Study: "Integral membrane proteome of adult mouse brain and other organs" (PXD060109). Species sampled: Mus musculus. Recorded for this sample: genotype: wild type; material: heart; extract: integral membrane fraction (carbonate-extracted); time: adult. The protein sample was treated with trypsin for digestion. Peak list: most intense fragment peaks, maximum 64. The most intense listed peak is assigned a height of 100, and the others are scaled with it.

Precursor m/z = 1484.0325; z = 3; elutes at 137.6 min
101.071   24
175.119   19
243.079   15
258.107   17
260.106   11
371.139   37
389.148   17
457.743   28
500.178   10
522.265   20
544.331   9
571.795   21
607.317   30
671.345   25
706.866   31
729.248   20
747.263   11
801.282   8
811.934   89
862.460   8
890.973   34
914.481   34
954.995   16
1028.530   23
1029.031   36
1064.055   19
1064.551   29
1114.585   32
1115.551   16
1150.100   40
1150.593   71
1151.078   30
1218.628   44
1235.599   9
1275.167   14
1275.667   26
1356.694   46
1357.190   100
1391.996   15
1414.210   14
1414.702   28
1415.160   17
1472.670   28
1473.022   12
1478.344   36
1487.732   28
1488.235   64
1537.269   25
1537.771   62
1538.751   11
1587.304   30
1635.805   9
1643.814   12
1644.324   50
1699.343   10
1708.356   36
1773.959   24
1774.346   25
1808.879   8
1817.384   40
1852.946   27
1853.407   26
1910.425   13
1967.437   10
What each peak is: 101.071 = Q immonium, 175.119 = y1, 243.079 = b2-H2O, 258.107 = internal QE, 260.106 = internal MQ, 371.139 = b3-H2O, 389.148 = b3, 457.743 = y8++, 500.178 = b4-H2O, 522.265 = y9++, 544.331 = y4, 571.795 = y10++, 607.317 = y11++, 671.345 = y12++, 706.866 = y13++, 729.248 = b6-H2O, 747.263 = b6, 801.282 = b7-NH3, 811.934 = y15++, 862.460 = y16++, 890.973 = y17++, 914.481 = y8, 954.995 = y18++, 1028.530 = y19++, 1029.031 = y19++ iso1, 1064.055 = y20++, 1064.551 = y20++ iso1, 1114.585 = y21++, 1150.100 = y22++, 1150.593 = y22++ iso1, 1218.628 = y23++, 1275.167 = y24++, 1275.667 = y24++ iso1, 1356.694 = y25++, 1357.190 = y25++ iso1, 1414.210 = y26++, 1414.702 = y26++ iso1, 1478.344 = precursor-NH3+++, 1487.732 = y27++, 1488.235 = y27++ iso1, 1537.269 = y28++, 1537.771 = y28++ iso1, 1643.814 = y30++, 1699.343 = y31-NH3++
Candidates:
1. EMQENDASMQNVVFDYLHATAFQGTPLAQAVEGPSENVRR (prob. 0.99)
Modified residues: none | Elemental formula: C190H293N55O65S2 | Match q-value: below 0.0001 | Source protein: Cytochrome b-c1 complex subunit 1, mitochondrial (Uqcrc1, Q9CZ13) | Organism: Mus musculus | Precursor neutral mass: 4449.076 Da | Residues whose order the peaks leave open: E1-Q3, E4-D6, A7-Q10, N11-V12, P26-L27, G33-E36, N37-R39